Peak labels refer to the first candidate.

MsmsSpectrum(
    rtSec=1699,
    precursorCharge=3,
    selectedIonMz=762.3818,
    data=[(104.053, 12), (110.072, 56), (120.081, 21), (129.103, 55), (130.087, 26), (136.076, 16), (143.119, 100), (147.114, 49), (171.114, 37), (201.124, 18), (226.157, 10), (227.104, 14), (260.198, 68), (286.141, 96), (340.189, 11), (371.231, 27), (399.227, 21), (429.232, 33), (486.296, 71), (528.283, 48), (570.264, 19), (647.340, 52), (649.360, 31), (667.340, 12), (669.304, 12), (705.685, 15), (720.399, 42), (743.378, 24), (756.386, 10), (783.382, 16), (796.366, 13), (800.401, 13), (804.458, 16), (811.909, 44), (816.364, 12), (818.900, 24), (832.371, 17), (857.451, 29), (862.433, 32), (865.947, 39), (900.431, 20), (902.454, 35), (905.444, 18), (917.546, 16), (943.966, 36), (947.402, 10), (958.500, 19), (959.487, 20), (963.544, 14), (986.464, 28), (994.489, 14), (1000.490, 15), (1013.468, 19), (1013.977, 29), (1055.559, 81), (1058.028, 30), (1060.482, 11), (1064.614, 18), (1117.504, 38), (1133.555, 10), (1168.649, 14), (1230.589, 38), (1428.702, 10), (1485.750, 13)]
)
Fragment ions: 104.053 = immonium M; 110.072 = immonium H; 129.103 = y1-H2O+; 130.087 = y1-NH3+; 136.076 = immonium Y; 143.119 = a2+; 147.114 = y1+; 171.114 = b2+; 227.104 = int PE; 260.198 = y2+; 286.141 = b3+; 340.189 = int PEL; 371.231 = y3-H2O+; 399.227 = b4+; 429.232 = y7++; 486.296 = y4+; 528.283 = y9++; 649.360 = y5+; 667.340 = y17+++; 705.685 = y18+++; 720.399 = y6+; 743.378 = y13++; 756.386 = precursor-H2O+++; 783.382 = b14++; 800.401 = b7+; 811.909 = y14++; 818.900 = b15++; 857.451 = y7+; 862.433 = y15++; 900.431 = b16++; 943.966 = y16++; 958.500 = y8+; 986.464 = b9+; 1055.559 = y9+; 1058.028 = y18++; 1117.504 = b10+; 1168.649 = y10+; 1230.589 = b11+; 1428.702 = b13+; 1485.750 = y13+
Ranking:
* GIDIYTHGEMLPTHAYPELK, almost certain, 99%
Modifications: none
Cleavages seen: 16 of 19
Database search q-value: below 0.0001
Species: Nitratidesulfovibrio vulgaris
Precursor neutral mass: 2284.124 Da
Order not fixed by the main ion series: G1-I2, G8-E9, P17-E18

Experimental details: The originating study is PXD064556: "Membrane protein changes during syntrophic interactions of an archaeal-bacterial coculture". The study's record names Nitratidesulfovibrio vulgaris str. Hildenborough and Methanococcus maripaludis S2. Conditions of this sample: material: whole cells; medium: CCMA medium, anaerobic, 37 °C; time: stationary phase. Proteins were subjected to digestion with trypsin. Instrument = Orbitrap Exploris 480; fragmentation = HCD.